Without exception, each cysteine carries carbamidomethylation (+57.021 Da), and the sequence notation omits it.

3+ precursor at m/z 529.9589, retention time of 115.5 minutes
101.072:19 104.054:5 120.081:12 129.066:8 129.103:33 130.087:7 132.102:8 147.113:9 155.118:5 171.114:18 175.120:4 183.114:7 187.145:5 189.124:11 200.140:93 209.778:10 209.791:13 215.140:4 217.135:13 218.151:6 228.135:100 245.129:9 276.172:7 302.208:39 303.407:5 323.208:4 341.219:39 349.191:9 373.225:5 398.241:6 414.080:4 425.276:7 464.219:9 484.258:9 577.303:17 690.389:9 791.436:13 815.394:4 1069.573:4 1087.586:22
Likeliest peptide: GAPFKPAQTLLDMAK [0.99]
Calculated monoisotopic mass: 1586.8490 Da
Mass error: +3.7 ppm
Share of listed intensity explained: 47%
Cleavages seen: 9 of 14
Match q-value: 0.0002
Protein match: Trifunctional enzyme subunit alpha, mitochondrial (Mtpalpha, Q9V397)
Organism: Drosophila melanogaster
Neutral mass: 1586.855 Da
Termini: one end was not made by the enzyme
What each peak is:
  147.113 y1
  218.151 y2
  349.191 y3
  464.219 y4
  577.303 y5
  690.389 y6
  791.436 y7
  1087.586 y10
  129.066 b2
  129.103 y1-H2O
  130.087 y1-NH3
  200.140 y2-H2O
  1069.573 y10-H2O
  484.258 b5-NH3
  101.072 a2
  373.225 internal PFK
  104.054 imm. M
  120.081 imm. F

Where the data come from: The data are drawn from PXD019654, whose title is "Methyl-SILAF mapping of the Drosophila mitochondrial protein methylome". Sample from Drosophila melanogaster. The peptides come from proteins digested with trypsin. The spectra were recorded with HCD fragmentation.